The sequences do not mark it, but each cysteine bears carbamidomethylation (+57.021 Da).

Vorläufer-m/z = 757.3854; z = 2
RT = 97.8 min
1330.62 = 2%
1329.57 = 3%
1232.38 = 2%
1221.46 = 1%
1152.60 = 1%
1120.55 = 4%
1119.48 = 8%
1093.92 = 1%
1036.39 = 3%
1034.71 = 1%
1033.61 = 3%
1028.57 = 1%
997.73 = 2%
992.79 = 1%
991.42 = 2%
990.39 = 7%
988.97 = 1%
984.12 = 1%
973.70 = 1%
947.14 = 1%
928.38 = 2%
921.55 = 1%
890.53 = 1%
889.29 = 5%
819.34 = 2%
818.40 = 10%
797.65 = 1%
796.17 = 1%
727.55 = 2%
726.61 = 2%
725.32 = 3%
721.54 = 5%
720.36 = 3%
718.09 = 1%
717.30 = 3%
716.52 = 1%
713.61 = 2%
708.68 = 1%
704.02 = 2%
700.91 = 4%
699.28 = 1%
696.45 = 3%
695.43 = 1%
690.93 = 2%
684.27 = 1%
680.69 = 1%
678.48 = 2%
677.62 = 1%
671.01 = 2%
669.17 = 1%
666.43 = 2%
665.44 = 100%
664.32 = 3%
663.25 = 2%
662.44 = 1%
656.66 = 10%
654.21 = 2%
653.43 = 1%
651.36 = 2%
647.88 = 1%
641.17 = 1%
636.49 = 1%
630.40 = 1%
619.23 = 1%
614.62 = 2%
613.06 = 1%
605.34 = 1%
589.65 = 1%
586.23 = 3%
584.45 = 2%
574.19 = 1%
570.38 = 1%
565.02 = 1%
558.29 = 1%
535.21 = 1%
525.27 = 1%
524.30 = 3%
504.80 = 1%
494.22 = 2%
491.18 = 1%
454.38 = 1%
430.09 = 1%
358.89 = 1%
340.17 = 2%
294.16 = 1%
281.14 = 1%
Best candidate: IAPLETATMYEFK (almost certain)
Modifications: none; Molecular formula: C70H108N14O21S; Calculated mass: 1512.7534 Da; Precursor error: +1.9 ppm; Share of listed intensity explained: 61%; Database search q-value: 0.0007; Protein's organism: Drosophila melanogaster; Order not fixed by the main ion series: P3-L4, Y10-K13
Peak labels: y11^2 (665.44), y6 (818.40), y11-H2O^2 or y11-NH3^2 (656.66), y9 (1119.48), y8 (990.39), y7 (889.29), y12^2 (700.91), y9+i (1120.55), y5 (717.30), b7 (696.45), y11 (1329.57), y4 (586.23), b5 (524.30), y8+i (991.42), y6+i (819.34), y11+i (1330.62)

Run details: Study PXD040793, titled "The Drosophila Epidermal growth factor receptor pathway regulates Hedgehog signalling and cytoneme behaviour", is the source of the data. Species sampled: Drosophila melanogaster. Experimental condition: material: whole larvae; genotype: act-Gal4, Gal80ts > UAS-Ihog-RFP; treatment: RFP-Trap pull-down of Ihog-RFP; time: 18 h transgene expression; extract: RFP-Trap immunoprecipitate. Proteolysis: trypsin. Which instrument and fragmentation? LTQ Orbitrap Velos and CID. Fragment m/z values are accurate only to about 0.5.